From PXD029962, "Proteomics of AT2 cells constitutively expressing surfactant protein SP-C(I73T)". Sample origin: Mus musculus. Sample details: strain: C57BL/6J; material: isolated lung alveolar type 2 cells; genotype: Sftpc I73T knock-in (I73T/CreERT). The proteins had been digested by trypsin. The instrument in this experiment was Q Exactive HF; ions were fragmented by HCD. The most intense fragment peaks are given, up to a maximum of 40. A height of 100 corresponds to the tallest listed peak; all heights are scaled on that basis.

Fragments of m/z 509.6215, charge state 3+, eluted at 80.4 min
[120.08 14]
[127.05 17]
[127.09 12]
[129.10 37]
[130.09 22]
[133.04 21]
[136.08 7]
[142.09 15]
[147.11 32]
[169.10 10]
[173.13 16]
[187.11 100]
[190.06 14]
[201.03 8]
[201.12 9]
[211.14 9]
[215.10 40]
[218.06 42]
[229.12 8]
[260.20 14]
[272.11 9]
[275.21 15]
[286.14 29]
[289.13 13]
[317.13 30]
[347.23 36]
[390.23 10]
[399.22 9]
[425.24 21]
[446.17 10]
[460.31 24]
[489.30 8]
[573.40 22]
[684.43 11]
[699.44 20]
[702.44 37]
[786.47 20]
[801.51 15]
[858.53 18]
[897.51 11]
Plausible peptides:
1. DVVDALQSPLVDKK, 99%
Modified residues: none; Theoretical neutral mass: 1525.8352 Da; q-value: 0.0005; Protein match: Acyl-coenzyme A thioesterase 1 (Acot1, O55137); Location: 291-304; Protein's organism: Mus musculus
Explained peaks: y1-H2O (129.10); y1-NH3 (130.09); y1 (147.11); a2 (187.11); b2 (215.10); y2 (275.21); internal-VDA (286.14); y3 (390.23); internal-VDAL (399.22); internal-PLVD (425.24); y4 (489.30); y6 (699.44); y7 (786.47); y8-NH3 (897.51)
Probably mixed in: C[+57.0215]GVEIISLK (2+, m/z 509.79): b2 (218.06); y2 (260.20); b3 (317.13); y3 (347.23); b4 (446.17); y4 (460.31); y5 (573.40); y6 (702.44); y7 (801.51); y8 (858.53)